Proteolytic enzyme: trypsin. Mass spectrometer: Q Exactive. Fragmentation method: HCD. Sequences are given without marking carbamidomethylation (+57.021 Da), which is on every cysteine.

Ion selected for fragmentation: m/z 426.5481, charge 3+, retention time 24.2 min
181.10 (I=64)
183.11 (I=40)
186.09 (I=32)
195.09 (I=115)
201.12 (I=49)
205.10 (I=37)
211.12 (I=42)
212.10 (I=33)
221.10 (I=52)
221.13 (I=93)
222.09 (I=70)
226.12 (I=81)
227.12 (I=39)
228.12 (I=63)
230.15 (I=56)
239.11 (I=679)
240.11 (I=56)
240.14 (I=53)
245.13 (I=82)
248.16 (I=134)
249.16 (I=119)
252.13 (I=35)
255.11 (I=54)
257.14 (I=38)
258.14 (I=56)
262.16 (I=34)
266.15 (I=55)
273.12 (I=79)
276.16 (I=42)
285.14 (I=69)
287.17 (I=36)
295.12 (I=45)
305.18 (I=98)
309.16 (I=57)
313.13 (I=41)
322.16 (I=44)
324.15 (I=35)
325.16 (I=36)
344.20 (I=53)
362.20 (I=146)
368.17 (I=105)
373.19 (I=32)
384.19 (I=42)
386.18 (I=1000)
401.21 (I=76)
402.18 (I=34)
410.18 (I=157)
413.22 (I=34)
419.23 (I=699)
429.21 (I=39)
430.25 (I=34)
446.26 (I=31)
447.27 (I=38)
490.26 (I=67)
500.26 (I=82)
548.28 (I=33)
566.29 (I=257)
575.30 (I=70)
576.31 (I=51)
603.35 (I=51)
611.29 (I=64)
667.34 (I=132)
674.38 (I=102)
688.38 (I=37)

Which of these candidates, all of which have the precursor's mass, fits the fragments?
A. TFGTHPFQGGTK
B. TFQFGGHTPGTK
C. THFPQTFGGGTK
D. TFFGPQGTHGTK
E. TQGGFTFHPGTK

Answer: C

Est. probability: 0.99
Annotation:
  248.16 y2
  305.18 y3
  362.20 y4
  419.23 y5
  566.29 y6
  667.34 y7
  239.11 b2
  386.18 b3
  611.29 b5
  230.15 y2-H2O
  287.17 y3-H2O
  344.20 y4-H2O
  401.21 y5-H2O
  548.28 y6-H2O
  221.10 b2-H2O
  368.17 b3-H2O
  211.12 a2
  205.10 int(FG)
  226.12 int(PQ)
  245.13 int(FP)
  257.14 int(HF-CO)
  273.12 int(GGGT)
  285.14 int(HF)
  373.19 int(FPQ)